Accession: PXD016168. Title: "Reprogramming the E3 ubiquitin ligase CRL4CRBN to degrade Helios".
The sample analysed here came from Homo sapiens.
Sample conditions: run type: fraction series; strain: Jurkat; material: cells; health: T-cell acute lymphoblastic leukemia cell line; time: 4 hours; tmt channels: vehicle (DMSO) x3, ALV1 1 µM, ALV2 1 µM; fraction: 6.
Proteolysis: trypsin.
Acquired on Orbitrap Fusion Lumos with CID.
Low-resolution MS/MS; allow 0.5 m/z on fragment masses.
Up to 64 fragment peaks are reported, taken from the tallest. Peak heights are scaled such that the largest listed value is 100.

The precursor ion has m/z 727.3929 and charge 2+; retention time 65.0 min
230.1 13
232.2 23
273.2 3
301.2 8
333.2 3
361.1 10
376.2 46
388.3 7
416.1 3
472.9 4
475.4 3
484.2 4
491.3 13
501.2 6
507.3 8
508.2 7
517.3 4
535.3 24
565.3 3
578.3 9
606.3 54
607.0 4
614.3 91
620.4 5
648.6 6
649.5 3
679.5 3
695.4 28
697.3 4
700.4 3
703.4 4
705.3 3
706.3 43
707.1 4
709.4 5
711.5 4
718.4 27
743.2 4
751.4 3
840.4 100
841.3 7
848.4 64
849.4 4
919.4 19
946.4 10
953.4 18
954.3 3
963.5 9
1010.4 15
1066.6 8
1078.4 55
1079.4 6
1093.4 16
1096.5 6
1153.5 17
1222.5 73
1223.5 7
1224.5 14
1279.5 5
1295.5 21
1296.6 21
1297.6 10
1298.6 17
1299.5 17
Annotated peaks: 848.4 y5; 1078.4 b8; 606.3 b4; 376.2 y1; 718.4 precursor-H2O^2+; 535.3 b3; 919.4 y6; 1153.5 y8; 491.3 y2; 963.5 b7; 578.3 a4; 1066.6 y7; 507.3 a3; 301.2 b1; 388.3 b2; 1079.4 b8 M+1; 620.4 y3; 517.3 b3-H2O; 849.4 y5 M+1; 703.4 b5; 751.4 y4; 273.2 a1
Ranked matches: {"(tmt)-ASFAPMEDK(tmt)": 0.99}
Molecular formula: C59[13C]8H106N12[15N]2O19S
Theoretical neutral mass: 1452.7688 Da
Share of listed intensity explained: 38%
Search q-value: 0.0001
Protein: Outer dense fiber protein 2 (ODF2, Q5BJF6)
Residues: 513-521
Precursor neutral mass: 1452.771 Da
Residues the ladder does not order: none